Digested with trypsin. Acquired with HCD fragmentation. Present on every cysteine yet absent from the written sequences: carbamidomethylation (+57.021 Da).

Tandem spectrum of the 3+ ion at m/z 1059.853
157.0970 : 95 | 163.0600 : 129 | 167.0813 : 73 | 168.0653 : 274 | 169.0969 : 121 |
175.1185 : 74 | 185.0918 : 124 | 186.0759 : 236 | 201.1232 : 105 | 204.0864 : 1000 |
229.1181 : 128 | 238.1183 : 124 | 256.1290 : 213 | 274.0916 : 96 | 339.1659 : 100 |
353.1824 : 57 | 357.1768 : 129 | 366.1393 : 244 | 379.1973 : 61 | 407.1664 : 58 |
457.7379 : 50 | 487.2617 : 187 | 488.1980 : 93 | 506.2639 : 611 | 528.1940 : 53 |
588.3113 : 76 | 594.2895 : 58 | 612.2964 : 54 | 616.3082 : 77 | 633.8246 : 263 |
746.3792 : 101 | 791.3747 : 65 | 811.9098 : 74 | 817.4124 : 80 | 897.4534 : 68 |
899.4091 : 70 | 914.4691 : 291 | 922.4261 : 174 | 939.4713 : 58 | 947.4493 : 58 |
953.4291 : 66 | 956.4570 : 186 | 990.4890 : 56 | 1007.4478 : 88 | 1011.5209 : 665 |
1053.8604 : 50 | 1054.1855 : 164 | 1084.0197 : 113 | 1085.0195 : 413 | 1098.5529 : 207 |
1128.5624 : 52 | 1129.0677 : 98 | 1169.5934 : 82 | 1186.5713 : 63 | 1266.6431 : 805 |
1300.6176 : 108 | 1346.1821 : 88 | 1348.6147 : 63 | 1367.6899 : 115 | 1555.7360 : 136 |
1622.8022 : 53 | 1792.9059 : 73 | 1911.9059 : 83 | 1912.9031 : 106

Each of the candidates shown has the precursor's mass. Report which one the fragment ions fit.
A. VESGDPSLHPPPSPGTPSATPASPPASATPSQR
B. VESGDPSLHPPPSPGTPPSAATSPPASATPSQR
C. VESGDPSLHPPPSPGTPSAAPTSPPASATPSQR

A, which is VESGDPSLHPPPSPGTPSATPASPPASATPSQR. Matched b and y ions by option: 26 for A, 20 for B and 21 for C.

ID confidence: firm
Annotation: 175.12 = y1; 487.26 = y4; 588.31 = y5; 746.38 = y7; 817.41 = y8; 914.47 = y9; 457.74 = y9(2+); 1011.52 = y10; 506.26 = y10(2+); 1098.55 = y11; 1169.59 = y12; 1266.64 = y13; 633.82 = y13(2+); 1367.69 = y14; 1622.80 = y17; 811.91 = y17(2+); 939.47 = y20(2+); 1128.56 = y24(2+); 229.12 = b2; 488.20 = b5; 922.43 = b9; 1300.62 = b13; 1555.74 = b16; 1911.91 = b20; 956.46 = b20(2+); 1084.02 = b23(2+); 947.45 = b20-H2O(2+); 201.12 = a2; 1054.19 = precursor-NH3(3+); 157.10 = PS-CO internal; 167.08 = PS-H2O internal; 169.10 = PA internal; 185.09 = PS internal; 238.12 = PGT-H2O internal; 256.13 = PGT internal; 339.17 = PSPG internal; 353.18 = PGTP internal; 357.18 = TPSA internal; 379.20 = PPPS internal; 1129.07 = y24(2+)+i; 1912.90 = b20+i